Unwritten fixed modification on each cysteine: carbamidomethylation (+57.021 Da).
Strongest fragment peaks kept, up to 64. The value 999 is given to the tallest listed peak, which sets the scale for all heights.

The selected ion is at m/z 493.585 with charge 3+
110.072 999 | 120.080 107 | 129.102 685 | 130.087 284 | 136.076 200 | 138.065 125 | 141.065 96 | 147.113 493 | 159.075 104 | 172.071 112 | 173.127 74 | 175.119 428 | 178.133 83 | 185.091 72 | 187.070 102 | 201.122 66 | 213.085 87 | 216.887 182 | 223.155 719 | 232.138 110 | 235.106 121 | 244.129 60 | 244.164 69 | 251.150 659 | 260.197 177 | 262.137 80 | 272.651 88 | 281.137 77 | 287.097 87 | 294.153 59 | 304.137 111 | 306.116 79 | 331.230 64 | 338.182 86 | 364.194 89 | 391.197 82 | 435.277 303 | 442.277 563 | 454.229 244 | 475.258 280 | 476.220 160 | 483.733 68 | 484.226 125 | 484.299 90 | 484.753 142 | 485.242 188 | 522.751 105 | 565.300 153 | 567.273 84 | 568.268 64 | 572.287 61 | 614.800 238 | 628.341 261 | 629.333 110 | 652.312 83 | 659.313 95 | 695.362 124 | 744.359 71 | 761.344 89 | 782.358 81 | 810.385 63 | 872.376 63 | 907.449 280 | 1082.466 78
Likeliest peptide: HLPSHPDKGFTDK [very strong]
Mods: none; Monoisotopic mass: 1477.7314 Da; Explained intensity: 49%; Backbone bonds with an ion: 9 of 12; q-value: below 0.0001; Source protein: Long-chain fatty acid transport protein 4 (Slc27a4, Q91VE0); Location: 228-240
Peaks accounted for:
110.072 999 = Imm-H | 120.080 107 = Imm-F | 129.102 685 = y(1)-H2O | 130.087 284 = y(1)-NH3 | 136.076 200 = ? | 138.065 125 = ? | 141.065 96 = ? | 147.113 493 = y(1) | 159.075 104 = ? | 172.071 112 = ? | 173.127 74 = ? | 175.119 428 = ? | 178.133 83 = ? | 185.091 72 = internal PS | 187.070 102 = ? | 201.122 66 = ? | 213.085 87 = internal PD | 216.887 182 = ? | 223.155 719 = a(2) | 232.138 110 = ? | 235.106 121 = ? | 244.129 60 = y(2)-H2O | 244.164 69 = ? | 251.150 659 = b(2) | 260.197 177 = ? | 262.137 80 = y(2) | 272.651 88 = ? | 281.137 77 = ? | 287.097 87 = ? | 294.153 59 = ? | 304.137 111 = ? | 306.116 79 = ? | 331.230 64 = ? | 338.182 86 = ? | 364.194 89 = ? | 391.197 82 = ? | 435.277 303 = ? | 442.277 563 = ? | 454.229 244 = y(8)^2 | 475.258 280 = ? | 476.220 160 = ? | 483.733 68 = ? | 484.226 125 = ? | 484.299 90 = ? | 484.753 142 = ? | 485.242 188 = b(9)^2 | 522.751 105 = y(9)^2 | 565.300 153 = ? | 567.273 84 = y(5) | 568.268 64 = ? | 572.287 61 = b(5) | 614.800 238 = y(11)^2 | 628.341 261 = ? | 629.333 110 = ? | 652.312 83 = ? | 659.313 95 = ? | 695.362 124 = y(6) | 744.359 71 = ? | 761.344 89 = ? | 782.358 81 = ? | 810.385 63 = y(7) | 872.376 63 = ? | 907.449 280 = y(8) | 1082.466 78 = ?

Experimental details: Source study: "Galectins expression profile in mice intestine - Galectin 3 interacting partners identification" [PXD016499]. The biological source of the sample is Mus musculus. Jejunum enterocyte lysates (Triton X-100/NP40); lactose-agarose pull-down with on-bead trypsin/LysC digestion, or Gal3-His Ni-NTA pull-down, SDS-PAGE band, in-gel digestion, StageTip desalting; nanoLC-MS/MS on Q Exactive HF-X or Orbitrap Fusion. Sample details: strain: C57BL/6; material: jejunum enterocytes. Digest: trypsin. Note that fragmentation was by HCD.